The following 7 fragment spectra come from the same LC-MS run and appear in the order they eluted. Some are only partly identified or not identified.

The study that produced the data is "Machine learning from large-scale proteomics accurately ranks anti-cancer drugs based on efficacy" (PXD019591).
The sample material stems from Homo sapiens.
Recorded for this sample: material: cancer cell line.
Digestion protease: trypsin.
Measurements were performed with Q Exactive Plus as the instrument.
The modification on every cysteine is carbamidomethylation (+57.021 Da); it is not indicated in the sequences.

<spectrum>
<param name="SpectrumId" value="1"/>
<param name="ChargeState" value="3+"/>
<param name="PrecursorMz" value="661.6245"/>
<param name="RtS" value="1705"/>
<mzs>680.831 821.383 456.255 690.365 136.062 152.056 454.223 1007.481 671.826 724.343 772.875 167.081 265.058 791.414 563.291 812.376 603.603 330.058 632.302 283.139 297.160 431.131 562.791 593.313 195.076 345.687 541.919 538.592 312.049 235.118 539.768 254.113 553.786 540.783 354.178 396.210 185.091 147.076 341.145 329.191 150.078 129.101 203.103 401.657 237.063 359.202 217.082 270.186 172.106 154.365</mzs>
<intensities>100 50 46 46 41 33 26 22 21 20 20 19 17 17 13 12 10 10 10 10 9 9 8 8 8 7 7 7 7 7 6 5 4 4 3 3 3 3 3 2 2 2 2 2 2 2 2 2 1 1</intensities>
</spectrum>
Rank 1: SS[Phospho]PSPSPGQASETPHPRPS
Confidence: more likely than not, 70%
Other possibilities: SSPS[Phospho]PSPGQASETPHPRPS, less likely, 15%; S[Phospho]SPSPSPGQASETPHPRPS, less likely, 10%
The site of the modification is ambiguous.
Annotated peaks under the best match: 185.09 is y_2-H2O+, 203.10 is y_2+, 217.08 is int SE, 235.12 is int PH, 237.06 is int S[Phospho]P-CO, 254.11 is b_3-H3PO4+, 265.06 is int S[Phospho]P, 283.14 is int PGQ, 297.16 is y_5++, 341.15 is b_4-H3PO4+, 345.69 is y_6++, 354.18 is int PGQA, 359.20 is y_3+, 396.21 is y_7++, 456.26 is y_4+, 539.77 is y_10++, 593.31 is y_5+, 632.30 is y_12++, 671.83 is y_13-H2O++, 680.83 is y_13++, 690.37 is y_6+, 724.34 is y_14++, 772.88 is y_15++, 791.41 is y_7+, 1007.48 is y_9+

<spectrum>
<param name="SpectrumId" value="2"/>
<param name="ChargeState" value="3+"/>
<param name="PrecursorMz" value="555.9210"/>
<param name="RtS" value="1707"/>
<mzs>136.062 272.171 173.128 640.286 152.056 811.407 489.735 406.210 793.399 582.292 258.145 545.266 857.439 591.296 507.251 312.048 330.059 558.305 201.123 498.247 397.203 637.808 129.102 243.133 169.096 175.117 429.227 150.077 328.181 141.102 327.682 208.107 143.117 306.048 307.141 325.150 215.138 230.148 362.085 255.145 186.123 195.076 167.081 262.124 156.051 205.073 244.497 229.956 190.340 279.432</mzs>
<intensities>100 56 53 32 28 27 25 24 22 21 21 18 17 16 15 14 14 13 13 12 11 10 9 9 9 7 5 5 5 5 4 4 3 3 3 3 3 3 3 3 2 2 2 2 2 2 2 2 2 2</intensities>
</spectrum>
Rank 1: SGLEPASS[Phospho]PSKGSEPR
Confidence: more likely than not, 70%
Other possibilities: SGLEPAS[Phospho]SPSKGSEPR, less likely, 20%
The site of the modification is ambiguous.
Annotated peaks under the best match: 175.12 is y_1+, 230.15 is a_3+, 255.15 is y_2-NH3+, 258.15 is b_3+, 272.17 is y_2+, 328.18 is y_6-H2O++, 429.23 is y_8++, 507.25 is y_10-H3PO4++, 545.27 is y_5+, 591.30 is y_12-H3PO4++, 640.29 is y_12++, 857.44 is y_8+

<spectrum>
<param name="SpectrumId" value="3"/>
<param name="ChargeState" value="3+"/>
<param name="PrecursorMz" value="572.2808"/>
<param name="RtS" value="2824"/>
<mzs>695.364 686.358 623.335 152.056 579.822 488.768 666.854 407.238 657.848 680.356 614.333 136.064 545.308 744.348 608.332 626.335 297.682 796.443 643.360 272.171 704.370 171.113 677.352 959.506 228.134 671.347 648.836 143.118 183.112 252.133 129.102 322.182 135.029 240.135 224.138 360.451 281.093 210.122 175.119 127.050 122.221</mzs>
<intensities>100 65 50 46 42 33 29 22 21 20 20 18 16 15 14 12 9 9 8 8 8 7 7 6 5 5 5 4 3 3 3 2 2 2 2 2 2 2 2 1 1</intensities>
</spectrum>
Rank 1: GGLGSSS[Phospho]LYGLGASRPR
Confidence: highly likely, 90%
Other possibilities: GGLGSS[Phospho]SLYGLGASRPR, less likely, 5%
The site of the modification is ambiguous.
Annotated peaks under the best match: 143.12 is int GL-CO, 171.11 is int GL, 175.12 is y_1+, 210.12 is b_3-H2O+, 228.13 is b_3+, 272.17 is y_2+, 322.18 is y_6++, 407.24 is y_8++, 488.77 is y_9++, 545.31 is y_10++, 579.82 is y_11-H3PO4++, 623.34 is y_12-H3PO4++, 626.34 is y_6-NH3+, 643.36 is y_6+, 666.85 is y_13-H3PO4++, 695.36 is y_14-H3PO4++, 744.35 is y_14++, 796.44 is y_8-NH3+, 959.51 is y_9-NH3+

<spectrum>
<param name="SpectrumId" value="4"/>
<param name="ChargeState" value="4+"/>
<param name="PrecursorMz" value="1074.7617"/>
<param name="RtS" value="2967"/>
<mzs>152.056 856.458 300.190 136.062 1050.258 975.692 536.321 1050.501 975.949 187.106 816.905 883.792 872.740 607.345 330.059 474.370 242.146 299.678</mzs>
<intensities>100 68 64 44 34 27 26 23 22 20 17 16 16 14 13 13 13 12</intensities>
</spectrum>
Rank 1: SVLVHAGSQGQSSALLHPS[Phospho]PTNQQASPVIHYS[Phospho]PTNQQLR via the M+1 peak
Confidence: less likely, 15%
Other possibilities: SVLVHAGSQGQSSALLHPSPTNQQAS[Phospho]PVIHYS[Phospho]PTNQQLR via the M+1 peak, less likely, 10%; none of these, more likely than not, 75%
The site of the modification is ambiguous.
Annotated peaks under the best match: 187.11 is b_2+, 300.19 is b_3+, 536.32 is b_5+, 607.35 is b_6+, 816.91 is y_13++, 856.46 is y_7+

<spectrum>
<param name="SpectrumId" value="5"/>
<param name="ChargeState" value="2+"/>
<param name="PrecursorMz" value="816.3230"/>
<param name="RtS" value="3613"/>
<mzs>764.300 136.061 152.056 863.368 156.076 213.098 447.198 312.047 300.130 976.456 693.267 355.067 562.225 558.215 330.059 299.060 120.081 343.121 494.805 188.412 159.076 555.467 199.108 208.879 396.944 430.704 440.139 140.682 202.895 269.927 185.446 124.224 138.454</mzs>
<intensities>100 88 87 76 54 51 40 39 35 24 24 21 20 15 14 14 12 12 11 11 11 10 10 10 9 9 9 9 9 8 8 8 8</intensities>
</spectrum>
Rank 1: SAS[Phospho]DNTLVAMDFSGH
Confidence: more likely than not, 65%
Other possibilities: SASDNT[Phospho]LVAMDFSGH, less likely, 20%; S[Phospho]ASDNTLVAMDFSGH, less likely, 10%
The site of the modification is ambiguous.
Annotated peaks under the best match: 120.08 is F immonium, 156.08 is y_1+, 159.08 is b_2+, 213.10 is y_2+, 300.13 is y_3+, 343.12 is b_4-H3PO4+, 447.20 is y_4+, 558.22 is b_6-H3PO4+, 562.23 is y_5+, 693.27 is y_6+, 764.30 is y_7+, 863.37 is y_8+, 976.46 is y_9+

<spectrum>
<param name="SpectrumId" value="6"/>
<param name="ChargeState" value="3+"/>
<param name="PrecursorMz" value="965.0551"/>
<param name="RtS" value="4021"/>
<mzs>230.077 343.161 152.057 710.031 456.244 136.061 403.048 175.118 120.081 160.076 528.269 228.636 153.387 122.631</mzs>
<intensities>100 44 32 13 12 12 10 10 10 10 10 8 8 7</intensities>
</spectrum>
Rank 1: DNLLFGDEIIT[Phospho]N[Deamidated]GFHSCESDEEDR
Confidence: less likely, 35%
Other possibilities: DNLLFGDEIITNGFHSCES[Phospho]DEEDR via the M+1 peak, less likely, 15%; DNLLFGDEIITNGFHS[Phospho]CESDEEDR via the M+1 peak, less likely, 10%; none of these, about even, 40%
Annotated peaks under the best match: 120.08 is F immonium, 175.12 is y_1+, 230.08 is b_2+, 343.16 is b_3+, 456.24 is b_4+

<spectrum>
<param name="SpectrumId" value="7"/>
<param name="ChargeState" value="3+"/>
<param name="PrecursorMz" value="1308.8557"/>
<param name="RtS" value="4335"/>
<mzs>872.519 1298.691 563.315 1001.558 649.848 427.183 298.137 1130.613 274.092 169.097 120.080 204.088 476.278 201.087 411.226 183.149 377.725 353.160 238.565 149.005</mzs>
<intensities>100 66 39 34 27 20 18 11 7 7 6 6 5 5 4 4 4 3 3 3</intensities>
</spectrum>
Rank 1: LIS[Phospho]DFEDTDGEGGAY[Phospho]T[Phospho]DNELDEPAEEPLVSSITR
Confidence: less likely, 15%
Other possibilities: LIS[Phospho]DFEDT[Phospho]DGEGGAY[Phospho]TDNELDEPAEEPLVSSITR, less likely, 15%; LIS[Phospho]DFEDT[Phospho]DGEGGAYT[Phospho]DNELDEPAEEPLVSSITR, less likely, 15%; LISDFEDT[Phospho]DGEGGAY[Phospho]T[Phospho]DNELDEPAEEPLVSSITR, less likely, 5%; none of these, about even, 50%
The site of the modification is ambiguous.
Annotated peaks under the best match: 120.08 is F immonium, 169.10 is int PA, 201.09 is int AE, 298.14 is int EPA, 411.23 is b_4-H3PO4+, 427.18 is int EPAE, 476.28 is y_4+, 563.32 is y_5+, 649.85 is y_12++, 872.52 is y_8+, 1001.56 is y_9+, 1130.61 is y_10+, 1298.69 is y_12+